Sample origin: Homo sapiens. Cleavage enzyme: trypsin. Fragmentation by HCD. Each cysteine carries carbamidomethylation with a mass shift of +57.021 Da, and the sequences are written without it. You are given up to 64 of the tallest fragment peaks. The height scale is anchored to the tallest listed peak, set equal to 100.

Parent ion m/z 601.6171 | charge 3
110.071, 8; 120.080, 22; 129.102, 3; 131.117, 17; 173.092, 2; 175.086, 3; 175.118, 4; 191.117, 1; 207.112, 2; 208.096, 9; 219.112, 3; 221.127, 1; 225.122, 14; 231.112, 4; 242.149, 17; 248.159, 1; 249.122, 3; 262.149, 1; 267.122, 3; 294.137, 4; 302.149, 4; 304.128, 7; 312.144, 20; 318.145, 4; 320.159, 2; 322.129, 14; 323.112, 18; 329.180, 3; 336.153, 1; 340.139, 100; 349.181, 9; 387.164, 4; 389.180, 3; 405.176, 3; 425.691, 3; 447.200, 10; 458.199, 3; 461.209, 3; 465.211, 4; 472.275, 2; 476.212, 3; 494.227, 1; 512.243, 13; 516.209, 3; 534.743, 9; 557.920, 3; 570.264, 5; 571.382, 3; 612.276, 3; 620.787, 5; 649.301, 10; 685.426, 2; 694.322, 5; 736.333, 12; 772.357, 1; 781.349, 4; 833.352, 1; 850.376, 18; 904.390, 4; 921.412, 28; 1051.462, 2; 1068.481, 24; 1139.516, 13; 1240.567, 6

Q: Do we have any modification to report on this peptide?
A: No, none to report.

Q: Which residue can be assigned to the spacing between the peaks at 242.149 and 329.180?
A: The gap equals 87.031 and corresponds to serine (S), which has a residue mass of 87.032.

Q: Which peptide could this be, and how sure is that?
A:
- LQSSFTAFANSHYSSR (0.99)

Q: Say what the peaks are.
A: [(110.07, "imm. H"), (120.08, "imm. F"), (173.09, "internal-TA"), (175.12, "y(1)"), (191.12, "internal-AF-CO"), (219.11, "internal-AF"), (221.13, "internal-FT-CO"), (225.12, "b(2)-NH3"), (231.11, "internal-FT-H2O"), (242.15, "b(2)"), (249.12, "internal-FT"), (262.15, "y(2)"), (302.15, "internal-FTA-H2O"), (318.15, "internal-SFT-H2O"), (320.16, "internal-FTA"), (329.18, "b(3)"), (336.15, "internal-SFT"), (349.18, "y(3)"), (425.69, "y(7)++"), (461.21, "y(8)++"), (512.24, "y(4)"), (534.74, "y(9)++"), (570.26, "y(10)++"), (612.28, "y(11)-NH3++"), (620.79, "y(11)++"), (649.30, "y(5)"), (694.32, "y(12)++"), (736.33, "y(6)"), (781.35, "y(14)++"), (833.35, "y(7)-NH3"), (850.38, "y(7)"), (904.39, "y(8)-NH3"), (921.41, "y(8)"), (1051.46, "y(9)-NH3"), (1068.48, "y(9)"), (1139.52, "y(10)"), (1240.57, "y(11)")]

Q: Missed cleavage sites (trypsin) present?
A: It has none.

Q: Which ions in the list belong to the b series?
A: b2 and b3.

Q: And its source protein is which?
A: Sortilin-related receptor (SORL1, Q92673), residues 2165 to 2180.

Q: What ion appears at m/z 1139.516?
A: What appears at m/z 1139.516 is y(10), namely the last 10 residues (AFANSHYSSR), charge 1+.